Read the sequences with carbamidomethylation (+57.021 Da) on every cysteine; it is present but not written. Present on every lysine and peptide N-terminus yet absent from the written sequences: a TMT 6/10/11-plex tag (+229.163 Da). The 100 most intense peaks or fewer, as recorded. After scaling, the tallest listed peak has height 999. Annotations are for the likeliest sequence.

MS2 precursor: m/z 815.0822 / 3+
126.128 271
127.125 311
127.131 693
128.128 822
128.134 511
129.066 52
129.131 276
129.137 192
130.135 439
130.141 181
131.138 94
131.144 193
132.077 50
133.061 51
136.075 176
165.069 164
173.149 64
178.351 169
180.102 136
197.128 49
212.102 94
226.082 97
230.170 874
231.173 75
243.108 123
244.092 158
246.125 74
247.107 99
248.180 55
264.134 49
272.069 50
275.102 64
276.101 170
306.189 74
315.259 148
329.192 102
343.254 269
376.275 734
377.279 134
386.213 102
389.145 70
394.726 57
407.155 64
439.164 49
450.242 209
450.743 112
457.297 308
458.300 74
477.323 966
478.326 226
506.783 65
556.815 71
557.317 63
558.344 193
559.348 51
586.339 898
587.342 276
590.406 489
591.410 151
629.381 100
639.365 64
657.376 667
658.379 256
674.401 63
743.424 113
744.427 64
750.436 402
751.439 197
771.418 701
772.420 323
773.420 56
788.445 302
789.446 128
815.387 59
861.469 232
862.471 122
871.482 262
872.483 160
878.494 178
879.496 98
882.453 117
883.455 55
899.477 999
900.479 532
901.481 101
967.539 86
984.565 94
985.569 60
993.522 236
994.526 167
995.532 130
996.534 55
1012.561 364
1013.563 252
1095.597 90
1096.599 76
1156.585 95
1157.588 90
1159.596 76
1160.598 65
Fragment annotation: [(126.128, "reporter ion"), (127.125, "reporter ion"), (127.131, "reporter ion"), (128.128, "reporter ion"), (128.134, "reporter ion"), (129.131, "reporter ion"), (129.137, "reporter ion"), (130.135, "reporter ion"), (130.141, "reporter ion"), (131.138, "reporter ion"), (131.144, "reporter ion"), (136.075, "immonium Y"), (226.082, "internal NE-H2O"), (230.170, "tag ion"), (231.173, "tag ion 13C"), (243.108, "internal NQ"), (244.092, "internal NE"), (276.101, "internal M[Oxidation]Q"), (315.259, "a1+"), (343.254, "b1+"), (376.275, "y1+"), (377.279, "y1+ 13C"), (407.155, "internal QYD"), (439.164, "internal M[Oxidation]QY"), (457.297, "b2+"), (458.300, "b2+ 13C"), (477.323, "y2+"), (478.326, "y2+ 13C"), (558.344, "a3+"), (559.348, "a3+ 13C"), (586.339, "b3+"), (587.342, "b3+ 13C"), (590.406, "y3+"), (591.410, "y3+ 13C"), (629.381, "a4+"), (639.365, "b4-H2O+"), (657.376, "b4+"), (658.379, "b4+ 13C"), (743.424, "a5+"), (744.427, "a5+ 13C"), (750.436, "y4+"), (751.439, "y4+ 13C"), (771.418, "b5+"), (772.420, "b5+ 13C"), (773.420, "b5+ 13C2"), (861.469, "y5-NH3+"), (862.471, "y5-NH3+ 13C"), (871.482, "a6+"), (872.483, "a6+ 13C"), (878.494, "y5+"), (879.496, "y5+ 13C"), (882.453, "b6-NH3+"), (883.455, "b6-NH3+ 13C"), (899.477, "b6+"), (900.479, "b6+ 13C"), (901.481, "b6+ 13C2"), (984.565, "a7+"), (985.569, "a7+ 13C"), (993.522, "y6+"), (994.526, "y6+ 13C"), (995.532, "y6+ 13C2"), (996.534, "y6+ 13C3"), (1012.561, "b7+"), (1013.563, "b7+ 13C"), (1095.597, "b8-CH4SO+"), (1096.599, "b8-CH4SO+ 13C"), (1156.585, "y7+"), (1157.588, "y7+ 13C"), (1159.596, "b8+"), (1160.598, "b8+ 13C")]
Sequence: INEANQLM[Oxidation]QYDQCLTK
Est. probability: 99%
Lower-ranked matches: none
Modifications: oxidation on M8 | Precursor error: -1.7 ppm | Backbone bonds with an ion: 15 of 15 | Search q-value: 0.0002 | Residues the ladder does not order: none

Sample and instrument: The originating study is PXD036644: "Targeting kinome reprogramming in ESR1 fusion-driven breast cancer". Species in the dataset: Homo sapiens and Mus musculus. Conditions of this sample: material: patient-derived xenograft tumor; clinical group: ER-positive breast cancer; fraction: 04. The digesting enzyme was trypsin. Note that the data were acquired on LTQ Orbitrap with HCD fragmentation.